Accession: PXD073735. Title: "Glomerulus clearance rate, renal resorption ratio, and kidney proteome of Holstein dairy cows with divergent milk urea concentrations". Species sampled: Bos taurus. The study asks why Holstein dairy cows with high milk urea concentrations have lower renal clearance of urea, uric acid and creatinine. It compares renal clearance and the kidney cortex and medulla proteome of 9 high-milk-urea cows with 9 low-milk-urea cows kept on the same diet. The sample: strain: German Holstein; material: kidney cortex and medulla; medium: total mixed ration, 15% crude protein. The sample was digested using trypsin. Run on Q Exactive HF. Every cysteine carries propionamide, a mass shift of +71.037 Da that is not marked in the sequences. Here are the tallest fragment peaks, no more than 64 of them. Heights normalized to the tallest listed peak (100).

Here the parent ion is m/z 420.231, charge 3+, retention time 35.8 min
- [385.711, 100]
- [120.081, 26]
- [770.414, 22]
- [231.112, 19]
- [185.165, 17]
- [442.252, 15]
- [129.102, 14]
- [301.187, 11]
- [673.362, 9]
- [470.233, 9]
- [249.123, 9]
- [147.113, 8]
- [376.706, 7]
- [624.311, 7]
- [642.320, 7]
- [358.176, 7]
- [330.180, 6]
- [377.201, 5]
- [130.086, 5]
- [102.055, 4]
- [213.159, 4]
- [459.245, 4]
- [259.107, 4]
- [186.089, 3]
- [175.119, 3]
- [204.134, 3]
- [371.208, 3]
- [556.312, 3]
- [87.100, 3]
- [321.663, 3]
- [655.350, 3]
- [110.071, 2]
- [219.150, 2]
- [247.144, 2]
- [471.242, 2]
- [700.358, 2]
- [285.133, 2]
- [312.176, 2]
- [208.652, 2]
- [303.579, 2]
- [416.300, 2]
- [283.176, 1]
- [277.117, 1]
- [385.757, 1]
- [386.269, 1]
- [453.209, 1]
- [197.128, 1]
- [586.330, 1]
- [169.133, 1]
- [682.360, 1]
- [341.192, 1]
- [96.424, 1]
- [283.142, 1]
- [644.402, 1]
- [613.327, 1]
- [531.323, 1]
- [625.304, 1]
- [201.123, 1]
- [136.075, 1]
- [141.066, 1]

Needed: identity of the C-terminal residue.
Residue: lysine (K).

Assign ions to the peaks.
102.055  a1
120.081  immonium F
129.102  y1-H2O
130.086  y1-NH3
147.113  y1
185.165  int. VI-CO
204.134  y2
213.159  int. VI
219.150  int. FV-CO
247.144  int. FV
249.123  a2
259.107  b2-H2O
277.117  b2
283.176  y3-H2O
301.187  y3
341.192  int. PSR
358.176  b3-H2O
376.706  y7-H2O++
377.201  y7-NH3++
385.711  y7++
442.252  y8++
470.233  int. PSRE
471.242  b8-NH3++
556.312  y10-H2O++
624.311  int. PSREPG
655.350  b6-H2O
770.414  y7

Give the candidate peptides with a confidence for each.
{"EFVIPSREPGK": "secure, 99%"}

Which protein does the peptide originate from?
Aspartate--tRNA ligase, mitochondrial (DARS2, A6QPU5), residues 222 to 232.

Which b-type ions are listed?
b2.

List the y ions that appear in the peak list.
y1, y2, y3, y7 and y8.